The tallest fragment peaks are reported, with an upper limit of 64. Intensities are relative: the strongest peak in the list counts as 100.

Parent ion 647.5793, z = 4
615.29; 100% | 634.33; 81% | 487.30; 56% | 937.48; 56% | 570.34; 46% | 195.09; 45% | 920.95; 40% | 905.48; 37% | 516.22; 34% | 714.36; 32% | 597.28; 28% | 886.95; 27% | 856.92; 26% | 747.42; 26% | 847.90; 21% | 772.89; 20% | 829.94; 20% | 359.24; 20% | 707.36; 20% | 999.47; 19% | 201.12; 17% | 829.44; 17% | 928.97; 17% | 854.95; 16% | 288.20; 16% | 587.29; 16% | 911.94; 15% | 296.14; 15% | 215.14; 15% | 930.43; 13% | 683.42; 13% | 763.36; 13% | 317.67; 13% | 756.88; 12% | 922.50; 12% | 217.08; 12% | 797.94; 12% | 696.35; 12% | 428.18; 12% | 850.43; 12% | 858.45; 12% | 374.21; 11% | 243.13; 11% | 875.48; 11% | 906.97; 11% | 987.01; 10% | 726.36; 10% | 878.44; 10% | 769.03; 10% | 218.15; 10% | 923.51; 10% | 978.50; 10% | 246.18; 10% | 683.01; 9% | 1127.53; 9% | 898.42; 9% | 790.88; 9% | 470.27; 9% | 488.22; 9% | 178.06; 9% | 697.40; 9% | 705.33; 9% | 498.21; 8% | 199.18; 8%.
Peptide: GHTGYVVTDLDRVPSDQLM[Oxidation]QALR - 0.99
Mods: oxidation on M19
Chemical formula: C110H179N33O37S
Theoretical neutral mass: 2586.2860 Da
Precursor mass error: +0.8 ppm
Matched intensity: 80%
Cleavages seen: 15 of 22
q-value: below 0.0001
Neutral mass: 2586.288 Da
Order taken from the database: G1-H2, G4-Y5, D11-V13, P14-D16, L22-R23
Assignments: 195.09 = b2, 201.12 = int. VT, 217.08 = int. TD, 288.20 = y2, 296.14 = b3, 317.67 = y5(2+), 359.24 = y3, 374.21 = y6(2+), 428.18 = int. PSDQ, 470.27 = y4-17, 487.30 = y4, 488.22 = a5, 498.21 = b5-18, 516.22 = b5, 570.34 = y5-64, 587.29 = a6, 597.28 = b6-18, 615.29 = b6, 634.33 = y5, 683.42 = y6-64, 696.35 = b7-18, 707.36 = b13(2+), 714.36 = b7, 747.42 = y6, 772.89 = y13(2+), 829.44 = y14(2+), 829.94 = y14(2+) 13C, 854.95 = y15-64(2+), 856.92 = b16(2+), 858.45 = y7-17, 875.48 = y7, 878.44 = y15-17(2+), 886.95 = y15(2+), 905.48 = y16-64(2+), 911.94 = b17-18(2+), 920.95 = b17(2+), 928.97 = y16-17(2+), 930.43 = b9, 937.48 = y16(2+), 978.50 = y17-17(2+), 987.01 = y17(2+)

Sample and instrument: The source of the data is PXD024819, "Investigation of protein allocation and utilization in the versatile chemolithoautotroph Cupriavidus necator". The sample originates from Cupriavidus necator H16. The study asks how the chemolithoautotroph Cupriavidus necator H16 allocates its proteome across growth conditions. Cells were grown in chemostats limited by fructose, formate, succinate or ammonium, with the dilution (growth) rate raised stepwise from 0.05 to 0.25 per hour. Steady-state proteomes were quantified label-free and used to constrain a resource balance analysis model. Experimental condition: strain: H16 (DSM 428); genome: GCA_000009285.2; material: whole cells; setting: chemostat steady state; medium: minimal medium, ammonium limitation (fructose carbon source); dilution rate: 0.25 per hour. Protease for the digest: trypsin. MS2 spectra: HCD, acquired on Q Exactive HF.